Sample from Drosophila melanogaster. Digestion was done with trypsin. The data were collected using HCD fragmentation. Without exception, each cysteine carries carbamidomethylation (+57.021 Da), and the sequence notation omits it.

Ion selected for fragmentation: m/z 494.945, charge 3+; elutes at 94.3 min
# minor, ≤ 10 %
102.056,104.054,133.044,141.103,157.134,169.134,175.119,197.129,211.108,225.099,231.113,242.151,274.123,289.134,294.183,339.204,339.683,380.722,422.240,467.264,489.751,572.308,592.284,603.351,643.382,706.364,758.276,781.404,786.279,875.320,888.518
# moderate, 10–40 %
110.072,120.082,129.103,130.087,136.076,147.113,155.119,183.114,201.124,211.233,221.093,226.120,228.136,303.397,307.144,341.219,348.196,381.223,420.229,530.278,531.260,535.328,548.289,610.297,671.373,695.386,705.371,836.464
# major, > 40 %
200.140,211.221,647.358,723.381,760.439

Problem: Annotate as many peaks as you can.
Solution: imm(H) (110.072); y(1)-H2O (129.103); y(1)-NH3 (130.087); imm(C(cam)) (133.044); y(1) (147.113); internal-NL-CO (200.140); internal-HS (225.099); internal-NL (228.136); internal-QL (242.151); internal-LC (274.123); y(2)-H2O (289.134); y(2) (307.144); internal-NLI (341.219); y(6)(2+) (380.722); y(3) (420.229); y(4)-H2O (530.278); y(4)-NH3 (531.260); y(4) (548.289); b(6)-H2O (592.284); b(6) (610.297); y(5) (647.358); a(7) (695.386); b(7)-H2O (705.371); b(7) (723.381); y(6) (760.439); b(8) (836.464)

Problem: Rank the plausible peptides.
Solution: IGTHSNLIVQLCK (99%)